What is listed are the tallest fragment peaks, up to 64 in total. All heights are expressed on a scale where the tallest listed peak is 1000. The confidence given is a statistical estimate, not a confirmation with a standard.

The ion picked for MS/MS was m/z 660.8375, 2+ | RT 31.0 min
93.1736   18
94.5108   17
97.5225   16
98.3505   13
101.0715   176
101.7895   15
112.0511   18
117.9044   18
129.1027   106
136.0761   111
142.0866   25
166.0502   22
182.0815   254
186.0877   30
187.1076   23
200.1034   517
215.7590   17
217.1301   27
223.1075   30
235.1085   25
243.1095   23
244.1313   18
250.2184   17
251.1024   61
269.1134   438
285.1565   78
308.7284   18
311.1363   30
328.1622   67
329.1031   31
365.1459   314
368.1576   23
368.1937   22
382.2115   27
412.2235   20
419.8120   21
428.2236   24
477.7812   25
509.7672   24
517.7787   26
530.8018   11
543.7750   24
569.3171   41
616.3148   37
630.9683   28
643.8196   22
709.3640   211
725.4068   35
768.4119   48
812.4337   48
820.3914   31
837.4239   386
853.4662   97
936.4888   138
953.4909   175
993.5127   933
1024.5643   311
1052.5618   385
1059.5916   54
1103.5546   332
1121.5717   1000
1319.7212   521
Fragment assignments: 182.0815 y1, 269.1134 y2, 709.3640 y6, 837.4239 y7, 936.4888 y8, 993.5127 y9, 1121.5717 y10, 200.1034 b2, 328.1622 b3, 768.4119 b7, 953.4909 b9, 1052.5618 b10, 251.1024 y2-18, 820.3914 y7-17, 1103.5546 y10-18, 616.3148 y11-18^2, 311.1363 b3-17, 368.1576 b4-17, 517.7787 b10-18^2, 1024.5643 a10, 186.0877 QG internal, 187.1076 VS internal, 244.1313 GVS internal, 285.1565 QGV internal, 101.0715 imm(Q), 136.0761 imm(Y)
Interpretation: AQQGVQRQGVSY (prob. 0.99)
Formula: C55H89N19O19
Matched intensity: 76%
Cleavages seen: 9 of 11
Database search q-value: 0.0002
Residues the ladder does not order: A1-Q2, Q8-G9

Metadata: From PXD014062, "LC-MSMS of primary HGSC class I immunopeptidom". The sample under study is from Homo sapiens. Recorded for this sample: material: ovarian tumor tissue; clinical group: high-grade serous ovarian carcinoma; extract: MHC class I immunoprecipitated peptides (W6/32). These peptides were analyzed without prior protease digestion. Measured on Q Exactive HF.